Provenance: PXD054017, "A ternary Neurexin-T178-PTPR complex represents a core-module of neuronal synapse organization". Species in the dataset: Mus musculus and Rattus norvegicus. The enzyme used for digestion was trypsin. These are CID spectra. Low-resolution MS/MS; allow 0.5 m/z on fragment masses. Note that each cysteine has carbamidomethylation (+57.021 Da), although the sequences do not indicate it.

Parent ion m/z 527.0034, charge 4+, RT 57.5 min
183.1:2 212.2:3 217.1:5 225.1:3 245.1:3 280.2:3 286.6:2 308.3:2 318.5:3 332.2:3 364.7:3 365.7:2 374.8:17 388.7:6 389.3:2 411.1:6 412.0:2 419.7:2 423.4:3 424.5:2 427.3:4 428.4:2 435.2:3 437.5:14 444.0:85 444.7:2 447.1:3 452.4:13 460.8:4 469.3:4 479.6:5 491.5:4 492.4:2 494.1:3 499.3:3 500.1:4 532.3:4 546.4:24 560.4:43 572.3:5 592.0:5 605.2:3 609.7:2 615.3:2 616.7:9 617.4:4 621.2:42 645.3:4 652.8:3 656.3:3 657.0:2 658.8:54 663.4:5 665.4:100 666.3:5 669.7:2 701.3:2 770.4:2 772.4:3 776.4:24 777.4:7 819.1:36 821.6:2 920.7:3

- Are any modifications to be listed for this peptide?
  No modifications to list.

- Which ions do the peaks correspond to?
  665.4 [y11++]; 444.0 [y11+++]; 658.8 [y17+++]; 560.4 [y9++]; 621.2 [y16+++]; 819.1 [y14++]; 776.4 [b7]; 546.4 [y14+++]; 437.5 [b8++]; 452.4 [y7++]; 616.7 [y10++]; 777.4 [b7 isotope]; 663.4 [b6]; 217.1 [a2]; 572.3 [y4]; 645.3 [b6-H2O]; 469.3 [b4]; 435.2 [y3]; 772.4 [y6]; 245.1 [b2]; 770.4 [y13++]; 701.3 [y5]

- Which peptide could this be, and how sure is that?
  * MLSHPPIPITDMAEHMER: very high